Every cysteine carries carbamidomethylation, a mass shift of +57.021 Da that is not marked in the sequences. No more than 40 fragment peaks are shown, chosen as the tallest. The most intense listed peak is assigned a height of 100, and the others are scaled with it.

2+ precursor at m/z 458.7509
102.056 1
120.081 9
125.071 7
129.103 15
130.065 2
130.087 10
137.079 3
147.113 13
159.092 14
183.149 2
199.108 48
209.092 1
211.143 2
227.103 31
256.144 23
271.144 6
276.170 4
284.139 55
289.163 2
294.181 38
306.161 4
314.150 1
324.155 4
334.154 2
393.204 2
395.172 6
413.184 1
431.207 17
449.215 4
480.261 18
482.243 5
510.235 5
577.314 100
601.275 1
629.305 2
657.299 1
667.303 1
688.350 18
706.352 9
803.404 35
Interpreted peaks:
mz,ion
577.314,y4
284.139,internal-PW
199.108,internal-PE-28
294.181,y2
803.404,y6
227.103,internal-PE
256.144,internal-PW-28
688.350,y5-18
480.261,y3
431.207,internal-PWF
129.103,y1-18
159.092,immonium W
147.113,y1
130.087,y1-17
120.081,immonium F
706.352,y5
395.172,internal-EPW-18
510.235,internal-PEPW
306.161,internal-WF-28
276.170,y2-18
324.155,internal-PEP
334.154,internal-WF
183.149,a2
393.204,y6-18^2
211.143,b2
289.163,y4^2
657.299,internal-PEPWF
413.184,internal-EPW
209.092,internal-PE-18
102.056,immonium E
Assignment: IPEPWFK (prob. 99%)
Mods: none | Calculated monoisotopic mass: 915.4854 Da | Error: +2.0 ppm | Bond coverage: 6 of 6 | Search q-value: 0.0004 | Observed mass: 915.487 Da | Order not fixed by the main ion series: none

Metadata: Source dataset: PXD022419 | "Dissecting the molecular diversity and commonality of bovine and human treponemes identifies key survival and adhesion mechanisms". Protease: trypsin. Data were collected on Q Exactive.